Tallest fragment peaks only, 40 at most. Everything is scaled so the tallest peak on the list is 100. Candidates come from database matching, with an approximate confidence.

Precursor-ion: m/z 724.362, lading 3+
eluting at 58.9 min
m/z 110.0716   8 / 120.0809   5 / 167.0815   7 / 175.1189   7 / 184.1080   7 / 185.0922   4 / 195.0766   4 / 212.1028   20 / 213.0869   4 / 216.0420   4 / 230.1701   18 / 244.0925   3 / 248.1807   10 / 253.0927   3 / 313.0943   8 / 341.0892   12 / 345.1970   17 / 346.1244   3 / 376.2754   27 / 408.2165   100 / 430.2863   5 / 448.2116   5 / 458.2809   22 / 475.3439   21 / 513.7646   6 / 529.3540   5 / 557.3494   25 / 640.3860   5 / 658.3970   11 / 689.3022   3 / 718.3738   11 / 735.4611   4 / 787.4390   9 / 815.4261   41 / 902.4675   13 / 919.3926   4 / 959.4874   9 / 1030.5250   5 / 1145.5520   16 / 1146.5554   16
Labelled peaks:
376.28 → y1 +K[TMT6plex]
475.34 → y2 +V
718.37 → y3 +Y[Phospho]
815.43 → y4 +P
408.22 → y4++
513.76 → y6++ +PN
345.20 → b1 +[TMT6plex]-D
458.28 → b2 +L
557.35 → b3 +V
658.40 → b4 +T
787.44 → b5 +E
902.47 → b6 +D
959.49 → b7 +G
1030.53 → b8 +A
1145.55 → b9 +D
640.39 → b4-H2O
430.29 → a2
529.35 → a3
184.11 → internal PN-CO
185.09 → internal DP-CO
212.10 → internal PN
213.09 → internal DP
244.09 → internal DGA
313.09 → internal PY[Phospho]-CO
341.09 → internal PY[Phospho]
346.12 → internal TED
216.04 → imm. Y(ph)
230.17 → cleaved tag
1146.56 → b9 isotope
Possible identities:
1) [TMT6plex]-DLVTEDGADPNPY[Phospho]VK[TMT6plex] (0.99)
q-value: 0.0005 | Protein's organism: Homo sapiens | Precursor neutral mass: 2170.064 Da

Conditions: The biological source of the sample is Homo sapiens. enzyme=trypsin. The spectra were recorded with HCD fragmentation.